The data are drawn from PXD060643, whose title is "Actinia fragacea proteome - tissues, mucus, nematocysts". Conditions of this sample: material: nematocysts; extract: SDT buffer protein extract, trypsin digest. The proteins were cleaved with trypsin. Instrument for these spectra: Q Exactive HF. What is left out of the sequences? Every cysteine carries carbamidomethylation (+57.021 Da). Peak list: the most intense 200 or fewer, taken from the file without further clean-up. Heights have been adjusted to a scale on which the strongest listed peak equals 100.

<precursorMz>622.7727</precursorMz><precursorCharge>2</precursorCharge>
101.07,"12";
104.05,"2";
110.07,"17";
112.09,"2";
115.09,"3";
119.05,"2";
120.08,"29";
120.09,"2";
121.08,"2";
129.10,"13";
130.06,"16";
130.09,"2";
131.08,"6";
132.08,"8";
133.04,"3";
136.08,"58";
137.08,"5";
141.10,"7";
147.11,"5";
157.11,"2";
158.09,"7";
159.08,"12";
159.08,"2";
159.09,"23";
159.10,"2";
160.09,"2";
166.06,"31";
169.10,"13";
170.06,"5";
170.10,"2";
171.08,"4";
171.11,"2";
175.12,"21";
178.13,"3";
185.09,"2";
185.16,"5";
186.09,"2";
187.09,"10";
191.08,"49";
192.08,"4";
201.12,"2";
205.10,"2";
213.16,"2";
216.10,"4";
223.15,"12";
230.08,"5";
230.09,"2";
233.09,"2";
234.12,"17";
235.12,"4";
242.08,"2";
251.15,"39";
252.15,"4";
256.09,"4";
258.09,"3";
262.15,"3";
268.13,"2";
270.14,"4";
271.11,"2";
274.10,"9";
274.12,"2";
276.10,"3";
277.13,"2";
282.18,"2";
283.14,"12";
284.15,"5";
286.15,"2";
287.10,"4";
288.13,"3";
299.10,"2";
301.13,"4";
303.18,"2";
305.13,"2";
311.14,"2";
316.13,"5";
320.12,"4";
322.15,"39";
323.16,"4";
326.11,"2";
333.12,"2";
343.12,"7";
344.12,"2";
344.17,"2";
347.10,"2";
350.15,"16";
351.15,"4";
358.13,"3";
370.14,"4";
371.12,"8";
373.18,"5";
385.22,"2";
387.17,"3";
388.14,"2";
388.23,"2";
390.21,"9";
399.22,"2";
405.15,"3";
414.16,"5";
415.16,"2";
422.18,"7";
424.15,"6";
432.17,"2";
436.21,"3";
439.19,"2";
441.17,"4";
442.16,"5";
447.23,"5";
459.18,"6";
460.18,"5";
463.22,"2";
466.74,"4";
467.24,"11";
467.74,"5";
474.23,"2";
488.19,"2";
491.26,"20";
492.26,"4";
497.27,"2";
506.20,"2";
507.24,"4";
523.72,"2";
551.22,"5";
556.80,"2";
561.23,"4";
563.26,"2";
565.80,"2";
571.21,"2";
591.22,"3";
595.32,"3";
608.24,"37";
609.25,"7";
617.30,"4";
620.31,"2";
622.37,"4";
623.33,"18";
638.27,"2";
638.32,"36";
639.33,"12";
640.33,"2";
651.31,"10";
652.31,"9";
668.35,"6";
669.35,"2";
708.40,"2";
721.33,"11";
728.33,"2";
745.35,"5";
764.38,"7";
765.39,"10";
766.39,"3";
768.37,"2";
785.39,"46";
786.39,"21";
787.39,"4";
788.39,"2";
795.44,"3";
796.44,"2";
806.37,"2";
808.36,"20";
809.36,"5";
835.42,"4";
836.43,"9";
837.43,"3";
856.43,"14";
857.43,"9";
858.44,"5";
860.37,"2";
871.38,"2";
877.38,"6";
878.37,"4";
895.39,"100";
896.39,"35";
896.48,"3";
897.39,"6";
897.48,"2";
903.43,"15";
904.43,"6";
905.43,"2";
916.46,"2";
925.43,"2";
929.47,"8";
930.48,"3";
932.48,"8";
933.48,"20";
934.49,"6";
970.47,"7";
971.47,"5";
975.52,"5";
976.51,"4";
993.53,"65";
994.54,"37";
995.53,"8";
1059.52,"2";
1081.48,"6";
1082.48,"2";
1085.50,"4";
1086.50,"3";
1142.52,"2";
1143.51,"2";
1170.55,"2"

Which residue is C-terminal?
Arginine (R)

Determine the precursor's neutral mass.
From (m/z − 1.00728) × 2 we get 1243.531 Da.

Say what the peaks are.
175.12 -> y1, 262.15 -> y2, 422.18 -> y3, 551.22 -> y4, 608.24 -> y5, 721.33 -> y6, 808.36 -> y7, 895.39 -> y8, 350.15 -> b2, 157.11 -> y1-H2O, 158.09 -> y1-NH3, 405.15 -> y3-NH3, 591.22 -> y5-NH3, 877.38 -> y8-H2O, 878.37 -> y8-NH3, 439.19 -> y8-H2O 2+, 506.20 -> b4-H2O, 322.15 -> a2, 347.10 -> int GEC, 460.18 -> int IGEC, 112.09 -> immonium R-NH3, 133.04 -> immonium C(cam), 136.08 -> immonium Y, 159.09 -> immonium W, 137.08 -> immonium Y iso1, 160.09 -> immonium W iso1, 323.16 -> a2 iso1, 351.15 -> b2 iso1, 609.25 -> y5 iso1, 809.36 -> y7 iso1, 896.39 -> y8 iso1, 897.39 -> y8 iso2

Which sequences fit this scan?
YWSSIGECSR (99%)
Likely co-fragmented peptide: FYPALSQSSSR, 2+, precursor 621.81. Ions: 311.14 -> b2, 436.21 -> y4, 651.31 -> y6, 764.38 -> y7, 835.42 -> y8, 932.48 -> y9